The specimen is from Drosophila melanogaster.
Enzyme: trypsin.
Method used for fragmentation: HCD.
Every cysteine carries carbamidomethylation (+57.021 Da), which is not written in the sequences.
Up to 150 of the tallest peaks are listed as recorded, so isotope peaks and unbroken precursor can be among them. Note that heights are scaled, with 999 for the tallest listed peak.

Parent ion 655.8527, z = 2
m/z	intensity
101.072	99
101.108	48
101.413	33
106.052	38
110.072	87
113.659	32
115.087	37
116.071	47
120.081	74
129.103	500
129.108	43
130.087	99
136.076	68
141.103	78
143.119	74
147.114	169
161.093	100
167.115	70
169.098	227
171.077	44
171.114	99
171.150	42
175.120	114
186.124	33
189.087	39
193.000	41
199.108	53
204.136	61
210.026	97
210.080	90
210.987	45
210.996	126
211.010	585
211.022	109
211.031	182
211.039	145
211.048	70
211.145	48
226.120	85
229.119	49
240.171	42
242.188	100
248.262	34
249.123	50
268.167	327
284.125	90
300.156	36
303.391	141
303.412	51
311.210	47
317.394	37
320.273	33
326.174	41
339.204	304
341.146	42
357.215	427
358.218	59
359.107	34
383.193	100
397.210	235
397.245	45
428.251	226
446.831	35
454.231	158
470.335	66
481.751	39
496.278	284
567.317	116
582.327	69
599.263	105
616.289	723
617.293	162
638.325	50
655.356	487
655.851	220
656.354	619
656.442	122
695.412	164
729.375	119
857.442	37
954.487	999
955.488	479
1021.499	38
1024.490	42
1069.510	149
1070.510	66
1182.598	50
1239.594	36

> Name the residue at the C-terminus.
R, arginine.

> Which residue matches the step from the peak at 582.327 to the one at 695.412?
That is a gap of 113.085, so it matches leucine or isoleucine (L/I) (residue mass 113.084).

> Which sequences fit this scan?
KLDPQLPPSCR (almost certain, 99%)

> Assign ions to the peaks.
- 175.120: y1
- 616.289: y5
- 729.375: y6
- 857.442: y7
- 954.487: y8
- 1069.510: y9
- 1182.598: y10
- 242.188: b2
- 357.215: b3
- 582.327: b5
- 695.412: b6
- 599.263: y5-NH3
- 339.204: b3-H2O
- 101.108: a1
- 655.851: prec 2+
- 326.174: int LDP
- 341.146: int DPQ
- 454.231: int LDPQ
- 101.072: imm Q
- 358.218: b3 iso1
- 617.293: y5 iso1
- 955.488: y8 iso1
- 1070.510: y9 iso1

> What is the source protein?
NADH dehydrogenase [ubiquinone] 1 alpha subcomplex subunit 10, mitochondrial (ND-42, P91929), residues 130 to 140.